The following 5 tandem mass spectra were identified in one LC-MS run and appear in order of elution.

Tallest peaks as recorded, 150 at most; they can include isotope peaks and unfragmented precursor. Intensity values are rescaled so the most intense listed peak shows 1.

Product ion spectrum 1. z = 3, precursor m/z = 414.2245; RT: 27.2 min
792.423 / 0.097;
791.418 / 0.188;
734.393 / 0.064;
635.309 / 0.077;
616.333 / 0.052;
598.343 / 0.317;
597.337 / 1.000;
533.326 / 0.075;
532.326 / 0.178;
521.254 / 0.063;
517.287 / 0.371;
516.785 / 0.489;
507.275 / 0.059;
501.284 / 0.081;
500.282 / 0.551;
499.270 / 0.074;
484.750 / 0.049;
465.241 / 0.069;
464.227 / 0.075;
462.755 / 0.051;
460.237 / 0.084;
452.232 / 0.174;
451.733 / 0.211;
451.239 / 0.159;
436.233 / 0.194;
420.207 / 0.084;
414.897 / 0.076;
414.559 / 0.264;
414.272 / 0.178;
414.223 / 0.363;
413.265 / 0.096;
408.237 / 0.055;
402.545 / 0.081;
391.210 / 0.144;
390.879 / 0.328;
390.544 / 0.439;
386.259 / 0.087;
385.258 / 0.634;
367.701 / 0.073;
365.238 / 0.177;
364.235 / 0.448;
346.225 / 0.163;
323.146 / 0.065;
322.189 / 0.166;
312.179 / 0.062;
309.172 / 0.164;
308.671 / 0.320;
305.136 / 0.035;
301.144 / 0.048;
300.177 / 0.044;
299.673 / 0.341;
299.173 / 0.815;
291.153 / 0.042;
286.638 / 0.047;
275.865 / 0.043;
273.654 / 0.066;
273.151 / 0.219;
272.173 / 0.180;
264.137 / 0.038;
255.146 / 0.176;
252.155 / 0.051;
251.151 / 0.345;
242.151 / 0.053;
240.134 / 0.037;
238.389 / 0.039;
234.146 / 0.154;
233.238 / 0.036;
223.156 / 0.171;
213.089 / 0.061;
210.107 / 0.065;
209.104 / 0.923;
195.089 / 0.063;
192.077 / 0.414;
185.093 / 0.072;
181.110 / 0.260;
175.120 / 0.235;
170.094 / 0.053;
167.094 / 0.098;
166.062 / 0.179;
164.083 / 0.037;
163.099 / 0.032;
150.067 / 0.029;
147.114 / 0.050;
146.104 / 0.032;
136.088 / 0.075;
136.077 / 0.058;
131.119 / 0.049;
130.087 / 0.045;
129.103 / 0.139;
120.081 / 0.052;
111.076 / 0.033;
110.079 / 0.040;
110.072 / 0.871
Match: AHLQGHPDLPR
Assignment confidence: very strong
Lower-ranked matches: none found
Fragment ions: y1 (175.12), y2 (272.17), y3 (385.26), y4 (500.28), y5 (597.34), y5++ (299.17), y6 (734.39), y6++ (367.70), y7 (791.42), y8++ (460.24), y9++ (516.79), y10+++ (390.54), b2 (209.10), b3 (322.19), b5 (507.28), y2-NH3 (255.15), y8-H2O++ (451.24), y8-NH3++ (451.73), a2 (181.11), p+++ (414.22), int. GH-CO (167.09), int. PD-CO (185.09), int. GH (195.09), int. PD (213.09), int. HL-CO (223.16), int. LQ (242.15), int. HL (251.15), int. QGH (323.15), int. HLQG (436.23), imm. H (110.07), imm. H M+1 (111.08), b2 M+1 (210.11), int. HL M+1 (252.16), y5++ M+1 (299.67), y5++ M+2 (300.18), y3 M+1 (386.26), y10+++ M+1 (390.88), y10+++ M+2 (391.21), p+++ M+1 (414.56), p+++ M+2 (414.90), y8-NH3++ M+1 (452.23), y4 M+1 (501.28), y9++ M+1 (517.29), y5 M+1 (598.34), y7 M+1 (792.42)

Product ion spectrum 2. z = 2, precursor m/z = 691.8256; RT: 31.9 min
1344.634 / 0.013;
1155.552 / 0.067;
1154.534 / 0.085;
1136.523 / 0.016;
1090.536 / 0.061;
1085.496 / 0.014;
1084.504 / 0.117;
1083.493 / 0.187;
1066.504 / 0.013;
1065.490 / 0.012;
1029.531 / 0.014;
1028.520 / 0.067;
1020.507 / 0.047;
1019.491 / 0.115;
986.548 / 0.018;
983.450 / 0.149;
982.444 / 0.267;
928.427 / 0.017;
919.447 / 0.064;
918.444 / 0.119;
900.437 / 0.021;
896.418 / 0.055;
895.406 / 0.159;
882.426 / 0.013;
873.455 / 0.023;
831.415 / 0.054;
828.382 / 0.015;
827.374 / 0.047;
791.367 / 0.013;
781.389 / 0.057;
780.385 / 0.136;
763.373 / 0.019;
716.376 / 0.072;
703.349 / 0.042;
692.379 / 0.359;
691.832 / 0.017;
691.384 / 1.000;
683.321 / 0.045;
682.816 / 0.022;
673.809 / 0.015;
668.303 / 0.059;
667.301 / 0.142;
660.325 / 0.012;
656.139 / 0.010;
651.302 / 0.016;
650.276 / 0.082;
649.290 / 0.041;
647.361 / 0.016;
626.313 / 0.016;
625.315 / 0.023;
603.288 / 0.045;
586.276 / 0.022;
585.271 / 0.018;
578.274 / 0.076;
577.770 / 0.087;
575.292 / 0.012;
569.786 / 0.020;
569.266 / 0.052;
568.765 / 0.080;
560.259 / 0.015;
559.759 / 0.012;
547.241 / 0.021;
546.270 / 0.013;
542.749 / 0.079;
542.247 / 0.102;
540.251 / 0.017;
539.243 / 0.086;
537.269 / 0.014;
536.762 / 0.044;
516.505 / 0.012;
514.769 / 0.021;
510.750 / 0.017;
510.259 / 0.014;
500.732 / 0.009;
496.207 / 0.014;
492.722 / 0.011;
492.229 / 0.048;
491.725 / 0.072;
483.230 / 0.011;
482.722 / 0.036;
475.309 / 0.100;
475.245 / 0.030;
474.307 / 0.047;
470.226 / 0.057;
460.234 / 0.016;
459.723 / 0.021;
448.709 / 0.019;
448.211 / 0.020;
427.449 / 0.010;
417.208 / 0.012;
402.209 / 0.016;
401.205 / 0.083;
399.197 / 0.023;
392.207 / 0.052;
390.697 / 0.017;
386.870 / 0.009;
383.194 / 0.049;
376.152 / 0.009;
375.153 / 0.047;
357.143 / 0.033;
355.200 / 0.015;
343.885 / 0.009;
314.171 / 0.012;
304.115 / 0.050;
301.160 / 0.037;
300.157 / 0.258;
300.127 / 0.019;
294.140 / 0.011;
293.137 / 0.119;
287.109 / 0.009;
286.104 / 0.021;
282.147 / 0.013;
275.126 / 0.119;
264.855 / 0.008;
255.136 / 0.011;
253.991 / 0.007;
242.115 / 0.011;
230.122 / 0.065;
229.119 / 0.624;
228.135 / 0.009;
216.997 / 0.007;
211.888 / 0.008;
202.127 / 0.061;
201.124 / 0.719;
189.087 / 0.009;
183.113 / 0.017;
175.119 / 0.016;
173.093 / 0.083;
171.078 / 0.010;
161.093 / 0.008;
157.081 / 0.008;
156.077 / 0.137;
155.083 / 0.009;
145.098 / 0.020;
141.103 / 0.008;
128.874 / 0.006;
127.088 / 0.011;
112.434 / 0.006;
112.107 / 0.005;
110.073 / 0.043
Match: DLATSDIQM(ox)VHH
Assignment confidence: very strong
Lower-ranked matches: none found
Fragment ions: y1 (156.08), y2 (293.14), y3 (392.21), y4 (539.24), y5 (667.30), y6 (780.39), y6++ (390.70), y7 (895.41), y7++ (448.21), y8 (982.44), y8++ (491.73), y9 (1083.49), y9++ (542.25), y10 (1154.53), y10++ (577.77), b2 (229.12), b3 (300.16), b4 (401.21), y2-H2O (275.13), y4-CH4SO (475.25), y5-NH3 (650.28), y7-CH4SO (831.42), y8-CH4SO (918.44), y8-H2O++ (482.72), y9-CH4SO (1019.49), y9-H2O (1065.49), y10-CH4SO (1090.54), y10-H2O (1136.52), y10-H2O++ (568.77), b3-H2O (282.15), b4-H2O (383.19), b5-H2O (470.23), a2 (201.12), p-H2O++ (682.82), int. AT-CO (145.10), int. AT-H2O (155.08), int. TS-CO (161.09), int. TS-H2O (171.08), int. AT (173.09), int. TS (189.09), int. TSD-H2O (286.10), int. TSD (304.12), int. ATSD (375.15), imm. H (110.07), y1 M+1 (157.08), a2 M+1 (202.13), b2 M+1 (230.12), int. TSD-H2O M+1 (287.11), y2 M+1 (294.14), b3 M+1 (301.16), int. ATSD M+1 (376.15), b4 M+1 (402.21), y7++ M+1 (448.71), y8++ M+1 (492.23), y4 M+1 (540.25), y9++ M+1 (542.75), y10-H2O++ M+1 (569.27), y10++ M+1 (578.27), y5 M+1 (668.30), y6 M+1 (781.39), y8-CH4SO M+1 (919.45), y8 M+1 (983.45), y9 M+1 (1084.50)

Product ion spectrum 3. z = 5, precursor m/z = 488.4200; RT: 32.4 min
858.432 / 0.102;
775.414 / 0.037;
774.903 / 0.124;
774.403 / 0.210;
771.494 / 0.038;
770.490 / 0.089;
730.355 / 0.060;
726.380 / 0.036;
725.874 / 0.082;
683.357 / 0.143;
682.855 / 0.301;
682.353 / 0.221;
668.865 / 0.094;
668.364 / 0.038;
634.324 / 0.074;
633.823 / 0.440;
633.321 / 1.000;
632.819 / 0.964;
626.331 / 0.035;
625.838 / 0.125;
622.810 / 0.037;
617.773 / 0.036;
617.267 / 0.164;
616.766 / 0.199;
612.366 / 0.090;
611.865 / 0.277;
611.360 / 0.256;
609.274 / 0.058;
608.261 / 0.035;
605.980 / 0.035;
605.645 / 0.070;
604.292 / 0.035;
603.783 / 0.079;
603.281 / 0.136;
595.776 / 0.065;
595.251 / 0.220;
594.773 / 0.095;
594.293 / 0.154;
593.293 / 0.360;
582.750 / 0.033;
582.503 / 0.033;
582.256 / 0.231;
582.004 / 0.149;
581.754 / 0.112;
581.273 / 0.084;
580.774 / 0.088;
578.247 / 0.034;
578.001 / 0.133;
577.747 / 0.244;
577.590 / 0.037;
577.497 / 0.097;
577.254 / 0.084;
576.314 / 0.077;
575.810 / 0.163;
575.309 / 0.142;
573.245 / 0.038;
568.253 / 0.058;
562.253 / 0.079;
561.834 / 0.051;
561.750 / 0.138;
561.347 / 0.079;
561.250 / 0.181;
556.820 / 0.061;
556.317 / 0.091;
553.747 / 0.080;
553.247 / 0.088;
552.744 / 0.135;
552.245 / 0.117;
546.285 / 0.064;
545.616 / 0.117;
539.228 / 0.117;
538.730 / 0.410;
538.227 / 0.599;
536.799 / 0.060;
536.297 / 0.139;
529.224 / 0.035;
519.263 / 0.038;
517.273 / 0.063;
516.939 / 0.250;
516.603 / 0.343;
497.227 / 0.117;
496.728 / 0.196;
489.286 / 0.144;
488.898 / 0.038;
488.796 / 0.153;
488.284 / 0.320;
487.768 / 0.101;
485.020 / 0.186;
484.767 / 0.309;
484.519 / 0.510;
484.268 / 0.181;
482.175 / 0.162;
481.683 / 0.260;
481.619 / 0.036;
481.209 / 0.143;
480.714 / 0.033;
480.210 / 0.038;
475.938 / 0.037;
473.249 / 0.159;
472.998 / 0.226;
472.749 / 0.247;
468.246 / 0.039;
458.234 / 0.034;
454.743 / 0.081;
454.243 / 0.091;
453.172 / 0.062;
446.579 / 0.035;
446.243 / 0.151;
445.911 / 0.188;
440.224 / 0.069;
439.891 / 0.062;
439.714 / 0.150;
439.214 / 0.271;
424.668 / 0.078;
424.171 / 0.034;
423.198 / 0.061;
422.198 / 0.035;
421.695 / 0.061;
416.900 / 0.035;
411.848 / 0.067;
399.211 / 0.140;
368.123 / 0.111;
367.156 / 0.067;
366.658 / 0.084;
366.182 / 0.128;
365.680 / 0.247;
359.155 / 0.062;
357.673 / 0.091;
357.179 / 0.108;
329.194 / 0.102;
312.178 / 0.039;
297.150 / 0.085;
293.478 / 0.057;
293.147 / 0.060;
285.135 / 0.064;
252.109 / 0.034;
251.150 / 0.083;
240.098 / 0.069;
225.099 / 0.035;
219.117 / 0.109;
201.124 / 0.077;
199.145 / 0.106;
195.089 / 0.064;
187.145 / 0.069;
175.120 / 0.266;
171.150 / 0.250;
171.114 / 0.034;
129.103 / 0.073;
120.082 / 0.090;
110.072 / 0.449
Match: LGGHDDLHDDLQEDFHGHSHR picked at isotope +1
Assignment confidence: strong
Lower-ranked matches: none found
Fragment ions: y1 (175.12), y2 (312.18), y3 (399.21), y5 (593.29), y5++ (297.15), y6 (730.36), y6++ (365.68), y7++ (439.21), y7+++ (293.15), y8++ (496.73), y9++ (561.25), y14+++ (577.25), b2 (171.11), b6 (595.25), b8++ (423.20), b10++ (538.23), b10+++ (359.16), b11++ (594.77), y9-H2O++ (552.25), y10-NH3++ (616.77), b10-H2O++ (529.22), int. GGH (252.11), int. DLQ (357.18), int. DLH (366.18), int. HDD (368.12), int. HDDL (481.21), imm. H (110.07), imm. F (120.08), y7+++ M+1 (293.48), y7++ M+1 (439.71), y8++ M+1 (497.23), b10++ M+1 (538.73), b10++ M+2 (539.23), y9-H2O++ M+1 (552.74), y9-H2O++ M+2 (553.25), y9-H2O++ M+3 (553.75), y9++ M+1 (561.75), y9++ M+2 (562.25), y14+++ M+1 (577.59), y5 M+1 (594.29), y10-NH3++ M+1 (617.27), y10-NH3++ M+2 (617.77)

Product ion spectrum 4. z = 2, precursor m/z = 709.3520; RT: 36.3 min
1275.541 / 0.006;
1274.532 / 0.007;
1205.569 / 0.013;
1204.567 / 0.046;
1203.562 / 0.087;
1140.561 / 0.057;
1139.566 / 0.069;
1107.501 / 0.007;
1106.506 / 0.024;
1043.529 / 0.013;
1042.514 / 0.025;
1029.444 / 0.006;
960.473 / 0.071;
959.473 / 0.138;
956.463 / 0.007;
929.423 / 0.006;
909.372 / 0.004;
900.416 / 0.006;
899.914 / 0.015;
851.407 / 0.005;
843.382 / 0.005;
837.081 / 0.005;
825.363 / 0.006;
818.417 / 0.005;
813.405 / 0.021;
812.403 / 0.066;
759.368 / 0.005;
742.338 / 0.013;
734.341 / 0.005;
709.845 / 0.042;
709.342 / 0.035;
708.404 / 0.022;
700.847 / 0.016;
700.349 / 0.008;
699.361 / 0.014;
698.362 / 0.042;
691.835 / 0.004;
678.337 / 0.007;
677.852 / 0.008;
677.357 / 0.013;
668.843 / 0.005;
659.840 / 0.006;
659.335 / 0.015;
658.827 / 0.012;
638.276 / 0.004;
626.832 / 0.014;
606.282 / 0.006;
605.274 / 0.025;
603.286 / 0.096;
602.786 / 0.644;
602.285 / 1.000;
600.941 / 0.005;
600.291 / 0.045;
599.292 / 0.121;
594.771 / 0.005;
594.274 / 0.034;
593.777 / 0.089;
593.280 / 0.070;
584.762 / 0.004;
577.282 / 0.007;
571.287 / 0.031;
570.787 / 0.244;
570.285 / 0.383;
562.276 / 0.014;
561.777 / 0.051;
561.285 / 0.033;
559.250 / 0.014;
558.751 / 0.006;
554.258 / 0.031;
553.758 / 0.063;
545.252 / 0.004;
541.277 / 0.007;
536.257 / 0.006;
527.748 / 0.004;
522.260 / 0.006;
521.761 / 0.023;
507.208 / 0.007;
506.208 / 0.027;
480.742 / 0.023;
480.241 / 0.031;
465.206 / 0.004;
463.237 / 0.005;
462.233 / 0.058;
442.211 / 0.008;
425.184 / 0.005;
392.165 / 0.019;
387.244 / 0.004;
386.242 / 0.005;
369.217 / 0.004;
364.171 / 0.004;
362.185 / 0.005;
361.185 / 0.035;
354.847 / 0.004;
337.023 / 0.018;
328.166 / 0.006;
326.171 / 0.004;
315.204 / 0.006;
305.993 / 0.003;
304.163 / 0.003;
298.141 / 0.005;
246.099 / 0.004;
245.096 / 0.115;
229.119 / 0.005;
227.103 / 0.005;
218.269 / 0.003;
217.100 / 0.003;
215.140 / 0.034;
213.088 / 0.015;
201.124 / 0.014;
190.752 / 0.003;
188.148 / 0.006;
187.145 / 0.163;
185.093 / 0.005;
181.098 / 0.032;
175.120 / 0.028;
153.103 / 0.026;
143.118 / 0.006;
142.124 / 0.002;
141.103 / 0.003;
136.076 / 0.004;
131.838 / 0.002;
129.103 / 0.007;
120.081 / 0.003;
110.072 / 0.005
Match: TLPM(ox)FNVHTGER
Assignment confidence: very strong
Lower-ranked matches: none found
Fragment ions: y1 (175.12), y2 (304.16), y3 (361.19), y4 (462.23), y5 (599.29), y6 (698.36), y7 (812.40), y8 (959.47), y8++ (480.24), y9 (1106.51), y9++ (553.76), y10 (1203.56), y10++ (602.29), y11++ (658.83), b2 (215.14), b8 (956.46), y9-CH4SO (1042.51), y9-CH4SO++ (521.76), y10-CH4SO (1139.57), y10-CH4SO++ (570.29), y10-H2O++ (593.28), y10-NH3++ (593.78), y11-CH4SO++ (626.83), a2 (187.15), p-CH4SO++ (677.36), p-H2O++ (700.35), int. PM(ox)-CO (217.10), int. PM(ox) (245.10), int. PM(ox)F (392.17), int. PM(ox)FN (506.21), int. PM(ox)FNV (605.27), int. PM(ox)FNVH (742.34), imm. H (110.07), imm. F (120.08), a2 M+1 (188.15), int. PM(ox) M+1 (246.10), y3 M+1 (362.19), y4 M+1 (463.24), y8++ M+1 (480.74), int. PM(ox)FN M+1 (507.21), y9-CH4SO++ M+1 (522.26), y9++ M+1 (554.26), y10-CH4SO++ M+1 (570.79), y10-CH4SO++ M+2 (571.29), y10-NH3++ M+1 (594.27), y10-NH3++ M+2 (594.77), y5 M+1 (600.29), y10++ M+1 (602.79), y10++ M+2 (603.29), int. PM(ox)FNV M+1 (606.28), y11++ M+1 (659.34), y11++ M+2 (659.84), p-CH4SO++ M+1 (677.85), y6 M+1 (699.36), y7 M+1 (813.41), y8 M+1 (960.47), y9 M+1 (1107.50), y10-CH4SO M+1 (1140.56), y10 M+1 (1204.57), y10 M+2 (1205.57)

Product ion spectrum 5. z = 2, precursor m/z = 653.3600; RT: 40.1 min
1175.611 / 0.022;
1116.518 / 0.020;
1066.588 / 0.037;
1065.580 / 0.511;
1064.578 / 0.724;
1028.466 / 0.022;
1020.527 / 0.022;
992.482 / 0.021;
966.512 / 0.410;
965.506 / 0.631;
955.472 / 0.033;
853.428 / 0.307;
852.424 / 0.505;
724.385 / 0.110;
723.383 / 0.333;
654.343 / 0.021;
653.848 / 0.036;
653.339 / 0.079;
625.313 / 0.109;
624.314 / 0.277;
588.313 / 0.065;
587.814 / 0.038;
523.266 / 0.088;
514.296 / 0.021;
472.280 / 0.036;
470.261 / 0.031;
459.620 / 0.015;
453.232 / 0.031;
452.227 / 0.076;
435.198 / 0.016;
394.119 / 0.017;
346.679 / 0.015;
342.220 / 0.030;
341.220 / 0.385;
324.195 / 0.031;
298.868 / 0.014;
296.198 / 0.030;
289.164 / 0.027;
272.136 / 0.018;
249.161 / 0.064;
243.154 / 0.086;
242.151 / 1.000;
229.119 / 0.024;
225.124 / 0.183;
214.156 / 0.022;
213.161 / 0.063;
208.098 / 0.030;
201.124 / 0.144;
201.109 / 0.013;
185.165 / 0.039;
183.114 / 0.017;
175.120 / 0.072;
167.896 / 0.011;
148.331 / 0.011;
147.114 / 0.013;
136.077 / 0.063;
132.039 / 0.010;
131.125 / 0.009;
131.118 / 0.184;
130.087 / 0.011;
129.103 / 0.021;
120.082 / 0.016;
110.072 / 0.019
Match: LQVIEVTAYNR
Assignment confidence: strong
Lower-ranked matches: none found
Fragment ions: y1 (175.12), y2 (289.16), y3 (452.23), y4 (523.27), y5 (624.31), y6 (723.38), y7 (852.42), y8 (965.51), y9 (1064.58), b2 (242.15), b3 (341.22), y2-NH3 (272.14), y3-NH3 (435.20), y10-NH3 (1175.61), y10-H2O++ (587.81), y10-NH3++ (588.31), b2-NH3 (225.12), b3-NH3 (324.20), a2 (214.16), int. VT-H2O (183.11), int. VI-CO (185.17), int. VT (201.12), int. VI (213.16), int. EV (229.12), int. QVIE (470.26), imm. Y (136.08), b2 M+1 (243.15), b3 M+1 (342.22), y3 M+1 (453.23), y5 M+1 (625.31), y6 M+1 (724.39), y7 M+1 (853.43), y8 M+1 (966.51), y9 M+1 (1065.58), y9 M+2 (1066.59)

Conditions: The material is from Homo sapiens. Fragmented using HCD.